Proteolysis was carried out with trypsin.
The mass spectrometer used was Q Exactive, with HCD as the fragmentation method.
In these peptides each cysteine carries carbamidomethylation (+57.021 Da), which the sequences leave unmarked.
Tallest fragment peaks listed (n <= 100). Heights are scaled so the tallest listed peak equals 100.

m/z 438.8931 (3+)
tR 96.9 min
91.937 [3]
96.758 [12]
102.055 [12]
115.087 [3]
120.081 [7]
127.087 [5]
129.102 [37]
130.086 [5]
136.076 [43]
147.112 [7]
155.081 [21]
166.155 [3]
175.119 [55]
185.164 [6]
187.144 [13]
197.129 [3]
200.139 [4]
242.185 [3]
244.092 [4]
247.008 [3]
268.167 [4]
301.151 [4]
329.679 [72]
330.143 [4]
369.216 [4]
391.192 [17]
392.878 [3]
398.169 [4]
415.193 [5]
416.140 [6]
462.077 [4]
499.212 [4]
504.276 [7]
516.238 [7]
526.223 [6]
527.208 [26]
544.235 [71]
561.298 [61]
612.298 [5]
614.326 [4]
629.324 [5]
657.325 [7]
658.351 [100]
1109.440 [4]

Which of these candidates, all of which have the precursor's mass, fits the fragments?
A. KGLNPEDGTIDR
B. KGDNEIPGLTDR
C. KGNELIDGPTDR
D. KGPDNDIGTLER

The answer is B. Matching b and y ions: 3 for A, 10 for B, 2 for C and 1 for D.

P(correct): 0.99
Fragment matches:
102.055,imm(E)
127.087,int(PG-CO)
155.081,int(PG)
175.119,y1
244.092,int(NE)
268.167,int(IPG)
301.151,b3
329.679,y6++
391.192,y3
398.169,b4-NH3
415.193,b4
416.140,int(GDNE)
504.276,y4
516.238,a5
526.223,b5-H2O
527.208,b5-NH3
544.235,b5
561.298,y5
629.324,a6
657.325,b6
658.351,y6